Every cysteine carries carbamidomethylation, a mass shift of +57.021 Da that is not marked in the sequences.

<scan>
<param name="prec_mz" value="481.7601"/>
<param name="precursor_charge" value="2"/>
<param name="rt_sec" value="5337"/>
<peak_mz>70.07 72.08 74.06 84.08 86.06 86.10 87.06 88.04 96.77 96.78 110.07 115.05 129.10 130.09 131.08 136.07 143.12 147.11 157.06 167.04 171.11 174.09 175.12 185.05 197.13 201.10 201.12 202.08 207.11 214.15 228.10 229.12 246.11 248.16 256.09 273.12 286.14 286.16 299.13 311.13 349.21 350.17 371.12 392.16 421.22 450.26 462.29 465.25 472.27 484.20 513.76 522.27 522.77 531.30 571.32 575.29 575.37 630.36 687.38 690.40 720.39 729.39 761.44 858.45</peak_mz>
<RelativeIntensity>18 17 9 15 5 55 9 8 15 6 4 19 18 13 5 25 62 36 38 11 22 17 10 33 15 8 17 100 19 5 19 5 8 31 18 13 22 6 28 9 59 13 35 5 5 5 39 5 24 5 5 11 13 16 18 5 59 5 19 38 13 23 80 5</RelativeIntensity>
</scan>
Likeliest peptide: SNADILTTK
Est. probability: 99%
Modified residues: none; Molecular formula: C40H71N11O16; Monoisotopic mass: 961.5080 Da; Intensity explained: 55%; Backbone bonds with an ion: 7 of 8; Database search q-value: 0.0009; Order not fixed by the main ion series: S1-N2
Interpreted peaks: 74.06 imm T, 84.08 imm K-NH3, 86.10 imm L/I, 87.06 imm N, 88.04 imm D, 129.10 y1-H2O, 130.09 y1-NH3, 147.11 y1, 174.09 a2, 185.05 b2-NH3, 201.12 internal DI-CO, 202.08 b2, 229.12 internal DI, 248.16 y2, 256.09 b3-NH3, 273.12 b3, 349.21 y3, 371.12 b4-NH3, 462.29 y4, 484.20 b5-NH3, 575.37 y5, 690.40 y6, 761.44 y7, 858.45 y8-NH3

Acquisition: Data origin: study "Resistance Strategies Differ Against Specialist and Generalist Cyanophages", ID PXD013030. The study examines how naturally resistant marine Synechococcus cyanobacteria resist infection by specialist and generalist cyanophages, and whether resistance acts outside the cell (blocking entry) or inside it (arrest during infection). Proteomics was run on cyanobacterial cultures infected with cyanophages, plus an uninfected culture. Conditions of this sample: organism: Synechococcus; treatment: cyanophage infection. The proteins were cleaved with trypsin. Mass spectrometer: Q Exactive. Fragmentation method: HCD.